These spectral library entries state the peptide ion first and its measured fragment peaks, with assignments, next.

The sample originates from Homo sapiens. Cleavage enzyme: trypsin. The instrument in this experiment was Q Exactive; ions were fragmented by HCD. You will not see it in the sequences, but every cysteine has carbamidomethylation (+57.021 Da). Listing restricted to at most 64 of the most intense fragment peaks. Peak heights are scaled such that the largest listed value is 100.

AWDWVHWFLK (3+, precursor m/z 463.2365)
96.992 : 11
99.055 : 60
110.071 : 46 = Imm-H
120.081 : 16 = Imm-F
129.102 : 49 = y1-H2O
130.065 : 46
130.074 : 4
130.086 : 35 = y1-NH3
132.081 : 69
136.076 : 4
143.045 : 12
147.112 : 47 = y1
158.083 : 11
159.091 : 96 = Imm-W
166.061 : 6
167.055 : 25
169.075 : 3
170.059 : 15
175.119 : 3
185.106 : 4
187.086 : 74
202.085 : 4
213.102 : 6
223.062 : 6
225.042 : 4
225.156 : 4
230.128 : 56 = a2
233.164 : 4
237.134 : 14
256.106 : 4
256.391 : 3
258.123 : 19 = b2
260.197 : 19 = y2
274.118 : 54
284.103 : 13
285.085 : 10
296.150 : 12
299.061 : 4
302.112 : 34
306.158 : 6
324.145 : 29
334.154 : 7
342.018 : 6
359.028 : 49
360.028 : 100
361.025 : 42
365.705 : 15 = y5^2+
407.264 : 13 = y3
423.214 : 22 = int. WVH
429.093 : 4
430.087 : 23
453.201 : 11
471.211 : 6 = int. HWF
510.246 : 4
538.237 : 18 = int. DWVH
584.296 : 5 = int. HWFL
593.340 : 29 = y4
606.526 : 4
707.276 : 5
724.312 : 13
730.401 : 20 = y5
782.646 : 3
829.461 : 13
1305.671 : 3
Confidence: 0.98

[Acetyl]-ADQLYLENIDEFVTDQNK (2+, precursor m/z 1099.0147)
175.119 : 8
187.071 : 7
200.139 : 3 = int. NI-CO
215.139 : 3
226.082 : 6
226.118 : 5
228.134 : 5 = int. NI
229.082 : 34 = b2
229.117 : 3 = int. ID
232.139 : 8
240.134 : 3
241.081 : 6
242.149 : 6 = int. QL
244.092 : 79 = int. DQ
245.076 : 12 = int. DE
246.108 : 27
249.159 : 7 = int. LY-CO
259.091 : 5
261.155 : 17 = y2
277.154 : 3 = int. LY
293.112 : 3
312.118 : 3
312.155 : 7
345.141 : 3 = int. TDQ
345.223 : 7
357.140 : 100 = b3
357.177 : 8 = int. DQL
371.202 : 9 = y3-H2O
372.187 : 15 = y3-NH3
389.215 : 10 = y3
392.141 : 3 = int. DEF
427.144 : 6
442.226 : 7 = a4
452.213 : 3 = b4-H2O
470.223 : 93 = b4
504.243 : 12 = y4
605.287 : 38 = y5
633.288 : 24 = b5
704.354 : 17 = y6
746.376 : 6 = b6
761.467 : 30
851.423 : 13 = y7
876.504 : 10
877.494 : 9
962.460 : 3 = y8-H2O
980.465 : 7 = y8
989.576 : 5
1061.614 : 5
1095.491 : 13 = y9
1102.541 : 5 = b9
1117.632 : 15
1118.641 : 25
1119.630 : 10
1208.586 : 3 = y10
1230.705 : 3
1231.715 : 7
1322.622 : 9 = y11
1345.716 : 5
1346.761 : 14
1451.648 : 10 = y12
1459.850 : 9
1564.743 : 10 = y13
1622.895 : 5
1728.823 : 5
Confidence: 0.99

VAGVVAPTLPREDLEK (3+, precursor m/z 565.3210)
120.081 : 57
129.066 : 6 = int. AG
129.102 : 86 = y1-H2O
130.086 : 20 = y1-NH3
136.075 : 33
141.102 : 9 = int. AP-CO
143.118 : 100 = a2
147.112 : 35 = y1
155.081 : 8
157.097 : 17 = int. GV
157.133 : 7
158.091 : 8
159.091 : 8
169.097 : 10 = int. AP
169.133 : 10
171.112 : 67 = b2
171.148 : 7 = int. VV-CO
173.128 : 33
175.119 : 42
181.097 : 12 = int. PT-H2O
183.113 : 11
197.128 : 11 = int. TL-H2O
199.107 : 12 = int. PT
199.144 : 7 = int. VV
199.180 : 20
200.138 : 10 = a3
201.123 : 15
211.144 : 13 = int. LP
215.139 : 9 = int. TL
227.175 : 8
228.134 : 75 = b3
228.172 : 8
230.114 : 6
231.095 : 10
240.134 : 7
244.129 : 6
256.165 : 36 = int. GVV
256.200 : 7
258.144 : 10 = y2-H2O
261.155 : 8
271.175 : 9
288.202 : 24
299.171 : 10
299.207 : 27 = a4
327.201 : 16 = b4
389.240 : 8 = y3
460.286 : 15
472.250 : 16
559.356 : 13
599.327 : 60 = y10^2+
634.844 : 24 = y11^2+
660.406 : 9
731.446 : 9
809.411 : 11
847.408 : 10
855.435 : 6
880.451 : 7
886.462 : 35 = y7
999.551 : 8 = y8
1051.540 : 13
1069.551 : 9
1100.586 : 15 = y9
1197.644 : 55 = y10
1268.679 : 16 = y11
Confidence: 0.99

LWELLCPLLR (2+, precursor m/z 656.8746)
96.992 : 8
102.055 : 19 = Imm-E
110.071 : 17
112.800 : 4
116.071 : 3
120.081 : 100
120.851 : 3
129.065 : 5
129.102 : 26
130.065 : 5
130.087 : 6
130.096 : 5
132.080 : 5
136.075 : 33
138.944 : 3
141.102 : 23
143.117 : 4
147.113 : 16
149.500 : 3
151.835 : 3
157.134 : 5
158.093 : 4 = y1-NH3
159.092 : 25 = Imm-W
165.103 : 6
173.128 : 8
175.118 : 25 = y1
181.060 : 3
183.112 : 4
183.149 : 6
187.086 : 6
201.123 : 5
211.144 : 6
213.087 : 5
215.138 : 5
222.805 : 3
227.176 : 5
229.119 : 6
230.623 : 4
233.164 : 6
242.152 : 4
243.134 : 6
244.092 : 5
245.076 : 5
245.129 : 3
249.122 : 4
249.743 : 3
260.199 : 4
263.139 : 9
267.316 : 3
272.174 : 19 = a2
288.201 : 4 = y2
300.171 : 14 = b2
304.167 : 4
325.185 : 5
429.214 : 8 = b3
555.322 : 4
691.366 : 5
771.445 : 16 = y6
884.529 : 16 = y7
1013.576 : 29 = y8
Confidence: 0.99

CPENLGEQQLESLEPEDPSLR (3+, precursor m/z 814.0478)
171.113 : 4 = int. LG
173.128 : 14 = int. SL-CO
175.118 : 23 = y1
183.149 : 3
187.071 : 6 = int. GE
197.127 : 3
199.071 : 12 = int. ES-H2O
199.107 : 5 = int. PE-CO
200.139 : 5
201.123 : 11 = int. SL
213.087 : 4 = int. DP
217.081 : 5 = int. ES
218.150 : 4
226.118 : 4
227.102 : 13 = int. PE
240.097 : 9
242.150 : 4 = int. QL
243.133 : 6 = int. LE
257.124 : 6 = int. QQ
258.143 : 11
272.170 : 4
276.156 : 4
288.203 : 5 = y2
290.081 : 4
301.128 : 4
304.160 : 11
312.154 : 10
341.145 : 5 = int. PEN
342.130 : 4 = int. PED
363.189 : 19
400.665 : 4
407.207 : 10 = y7^2+
455.259 : 4 = y4-NH3
464.694 : 4
472.287 : 100 = y4
476.270 : 10
501.174 : 10 = b4
528.723 : 5
587.316 : 4 = y5
614.261 : 15 = b5
671.281 : 3 = b6
716.350 : 3 = y6
775.230 : 5
783.295 : 4 = b7-NH3
800.322 : 14 = b7
875.439 : 4
898.478 : 4
916.450 : 4
928.376 : 4 = b8
942.446 : 22 = y8
1039.415 : 5 = b9-NH3
1055.552 : 4 = y9
1056.435 : 10 = b9
1061.531 : 4
1072.574 : 6
1105.587 : 4
1142.556 : 4 = y10
1211.579 : 4
1242.557 : 3
1271.601 : 4 = y11
1275.661 : 4
1276.646 : 3
1282.628 : 11
2494.710 : 4
Confidence: 0.99